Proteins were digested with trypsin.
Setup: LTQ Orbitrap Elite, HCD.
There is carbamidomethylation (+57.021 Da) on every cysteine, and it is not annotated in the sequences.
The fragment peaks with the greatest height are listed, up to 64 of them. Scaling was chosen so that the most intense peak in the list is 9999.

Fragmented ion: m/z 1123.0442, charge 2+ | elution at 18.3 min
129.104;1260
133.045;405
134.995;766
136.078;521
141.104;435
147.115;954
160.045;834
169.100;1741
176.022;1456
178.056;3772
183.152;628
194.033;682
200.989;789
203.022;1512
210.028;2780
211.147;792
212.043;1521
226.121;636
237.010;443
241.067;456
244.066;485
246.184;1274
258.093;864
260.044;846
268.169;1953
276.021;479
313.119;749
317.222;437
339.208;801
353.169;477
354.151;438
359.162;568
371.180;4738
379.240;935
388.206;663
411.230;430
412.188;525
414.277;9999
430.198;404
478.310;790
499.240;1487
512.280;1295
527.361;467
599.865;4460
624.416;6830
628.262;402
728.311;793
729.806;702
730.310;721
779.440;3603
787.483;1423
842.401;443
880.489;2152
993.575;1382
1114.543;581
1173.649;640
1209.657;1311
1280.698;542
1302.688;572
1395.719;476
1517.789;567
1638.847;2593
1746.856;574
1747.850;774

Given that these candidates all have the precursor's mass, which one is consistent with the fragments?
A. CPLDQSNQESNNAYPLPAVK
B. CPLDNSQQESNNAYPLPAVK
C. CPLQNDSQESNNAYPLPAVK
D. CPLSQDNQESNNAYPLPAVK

Choice C (CPLQNDSQESNNAYPLPAVK).

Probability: 0.90
Peak assignments: y(1)+ 147.115, y(2)+ 246.184, y(3)+ 317.222, y(4)+ 414.277, y(5)+ 527.361, y(6)+ 624.416, y(7)+ 787.483, y(11)+ 1173.649, y(12)+ 1302.688, y(14)+ 1517.789, y(16)+ 1746.856, b(2)+ 258.093, b(3)+ 371.180, b(4)+ 499.240, b(6)+ 728.311, y(1)-H2O+ 129.104, b(3)-H2O+ 353.169, a(1)+ 133.045, precursor-NH3++ 1114.543, internal PAV 268.169, internal PLQ 339.208, internal PLPA 379.240, internal PLPAV 478.310, immonium Y 136.078, y(16)+ M+1 1747.850